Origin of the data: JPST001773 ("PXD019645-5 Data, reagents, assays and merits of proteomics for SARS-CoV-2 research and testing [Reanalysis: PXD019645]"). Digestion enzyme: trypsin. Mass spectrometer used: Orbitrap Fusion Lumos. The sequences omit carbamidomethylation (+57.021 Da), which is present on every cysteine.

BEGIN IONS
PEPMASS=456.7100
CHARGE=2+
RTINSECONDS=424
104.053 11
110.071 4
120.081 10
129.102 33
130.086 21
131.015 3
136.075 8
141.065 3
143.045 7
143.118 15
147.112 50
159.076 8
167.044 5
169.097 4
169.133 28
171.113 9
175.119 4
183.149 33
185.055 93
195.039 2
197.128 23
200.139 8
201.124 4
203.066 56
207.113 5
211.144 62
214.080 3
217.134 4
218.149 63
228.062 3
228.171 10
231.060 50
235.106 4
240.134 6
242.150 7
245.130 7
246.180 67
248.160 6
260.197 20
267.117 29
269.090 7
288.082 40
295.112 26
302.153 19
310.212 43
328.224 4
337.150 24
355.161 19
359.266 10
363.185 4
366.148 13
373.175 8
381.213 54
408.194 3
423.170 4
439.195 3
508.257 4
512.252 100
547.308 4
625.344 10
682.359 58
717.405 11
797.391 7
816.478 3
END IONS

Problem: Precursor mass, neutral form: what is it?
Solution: Using (m/z − 1.00728) × 2, the mass is 911.405 Da.

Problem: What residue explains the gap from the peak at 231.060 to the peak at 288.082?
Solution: Subtraction gives 57.022, which matches the residue mass of glycine (G) (57.021).

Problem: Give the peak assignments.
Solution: 147.112 = y1 +K; 218.149 = y2 +A; 381.213 = y3 +Y; 512.252 = y4 +M; 682.359 = y6 +GI; 797.391 = y7 +D; 231.060 = b2 +DD; 288.082 = b3 +G; 129.102 = y1-H2O; 130.086 = y1-NH3; 200.139 = y2-H2O; 201.124 = y2-NH3; 203.066 = a2; 143.118 = int. GI-CO; 171.113 = int. GI; 207.113 = int. YA-CO; 217.134 = int. IM-CO; 235.106 = int. YA; 245.130 = int. IM; 267.117 = int. MY-CO; 295.112 = int. MY; 302.153 = int. GIM; 366.148 = int. MYA; 408.194 = int. IMY; 104.053 = M immonium; 136.075 = Y immonium

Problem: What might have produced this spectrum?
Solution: DDGIMYAK
P(correct): 99%

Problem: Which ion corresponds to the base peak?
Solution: Peak at m/z 512.252, assigned y4: the last 4 residues (MYAK), charge 1+.

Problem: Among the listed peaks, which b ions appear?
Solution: b2 and b3.